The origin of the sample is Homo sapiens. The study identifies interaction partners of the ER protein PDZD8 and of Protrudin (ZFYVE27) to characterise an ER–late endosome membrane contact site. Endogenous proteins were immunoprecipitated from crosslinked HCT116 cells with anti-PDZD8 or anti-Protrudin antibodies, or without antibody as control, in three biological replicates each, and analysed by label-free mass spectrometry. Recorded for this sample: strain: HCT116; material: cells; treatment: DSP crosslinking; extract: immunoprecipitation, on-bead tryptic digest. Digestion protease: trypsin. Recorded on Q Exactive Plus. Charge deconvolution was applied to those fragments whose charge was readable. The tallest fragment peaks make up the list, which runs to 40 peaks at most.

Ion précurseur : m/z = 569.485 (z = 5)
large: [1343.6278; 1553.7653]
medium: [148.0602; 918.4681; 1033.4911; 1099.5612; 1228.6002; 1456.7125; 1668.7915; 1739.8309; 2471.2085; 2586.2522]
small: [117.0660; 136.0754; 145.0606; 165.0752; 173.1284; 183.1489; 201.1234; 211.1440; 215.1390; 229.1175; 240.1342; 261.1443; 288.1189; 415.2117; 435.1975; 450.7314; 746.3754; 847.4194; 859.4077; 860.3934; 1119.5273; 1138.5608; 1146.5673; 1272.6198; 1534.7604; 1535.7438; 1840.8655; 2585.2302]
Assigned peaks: 117.0660 -> a2, 136.0754 -> immonium Y, 145.0606 -> b2, 173.1284 -> SL-CO internal, 183.1489 -> PL-CO internal, 201.1234 -> SL internal, 211.1440 -> PL internal, 215.1390 -> LT internal, 229.1175 -> LD internal, 240.1342 -> b3-H2O, 288.1189 -> TAD internal, 435.1975 -> DYR internal, 1099.5612 -> y8, 1228.6002 -> y9, 1272.6198 -> b12-H2O, 1343.6278 -> y10, 1456.7125 -> y11, 1535.7438 -> y12-H2O, 1553.7653 -> y12, 1668.7915 -> y13, 1739.8309 -> y14, 1840.8655 -> y15, 2471.2085 -> y20, 2586.2522 -> y21
Putative peptide: GSLDYRPLTTADPIDEHRIC[+57.0215]VC[+57.0215]VR
Conf.: highly likely, 90%
Runners-up: n/a
PTMs: carbamidomethylation on C20 and carbamidomethylation on C22 | Molecular formula: C120H195N37O39S2 | Calculated monoisotopic mass: 2842.3854 Da | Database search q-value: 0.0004 | Protein: Kinesin-like protein KIF2A (KIF2A, O00139) | Protein positions: 206-229 | Species: Homo sapiens